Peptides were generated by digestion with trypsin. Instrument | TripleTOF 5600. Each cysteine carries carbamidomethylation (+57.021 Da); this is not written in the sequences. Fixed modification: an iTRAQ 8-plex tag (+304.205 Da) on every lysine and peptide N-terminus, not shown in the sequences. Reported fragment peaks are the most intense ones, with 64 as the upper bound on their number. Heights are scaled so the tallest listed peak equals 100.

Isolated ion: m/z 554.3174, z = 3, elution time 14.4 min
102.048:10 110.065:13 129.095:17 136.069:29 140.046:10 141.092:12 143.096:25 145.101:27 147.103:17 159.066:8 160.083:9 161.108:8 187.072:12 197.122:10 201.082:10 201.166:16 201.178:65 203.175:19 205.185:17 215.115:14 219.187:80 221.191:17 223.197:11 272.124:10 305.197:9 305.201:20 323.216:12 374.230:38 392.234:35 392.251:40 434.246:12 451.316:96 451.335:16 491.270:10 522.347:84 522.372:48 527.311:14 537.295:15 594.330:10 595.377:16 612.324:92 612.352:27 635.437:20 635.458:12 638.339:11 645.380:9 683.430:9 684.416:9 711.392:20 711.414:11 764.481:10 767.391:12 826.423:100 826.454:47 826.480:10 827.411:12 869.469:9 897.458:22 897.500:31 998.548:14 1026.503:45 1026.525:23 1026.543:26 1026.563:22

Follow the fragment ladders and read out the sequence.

The uncharged mass of the precursor at m/z 554.3174 (3+) is 1659.930 Da.

y series | from C-terminus | start H2O + H+ (19.018):
y1 451.316: +432.298 = K(+304.21)
y2 522.347: +71.031 = A
y3 635.437: +113.090 = L/I
y4 764.481: +129.044 = E
Difference between MH+ and the last y ion: 896.46 = an unread stretch

b series, read from the N-terminus, beginning at a proton (1.007):
b1 392.251: +391.244 = S with the terminal +304.21
b3 612.324: +220.073 = possibly G + Y
b4 711.392: +99.068 = V
b5 826.423: +115.031 = D
b6 897.458: +71.035 = A
b7 1026.503: +129.045 = E
MH+ - H2O - last b ion: 616.42 = an unread stretch

Combined: S<gap 220.073>VDAELAK. These steps give only the mass of each gap. Leu and Ile weigh the same, so both are written L.

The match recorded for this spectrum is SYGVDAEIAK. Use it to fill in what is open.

YG accounts for the 220.073 gap (calc. 220.085).
Peptide mass: 1659.929 Da (calculated).

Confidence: 99%
Peak assignments:
451.32 → y1
522.35 → y2
635.44 → y3
764.48 → y4
392.25 → b1
612.32 → b3
711.39 → b4
826.42 → b5
897.46 → b6
1026.50 → b7
374.23 → y4-NH3++
537.30 → b2-H2O
594.33 → b3-H2O
527.31 → a2
869.47 → a6
272.12 → internal GVD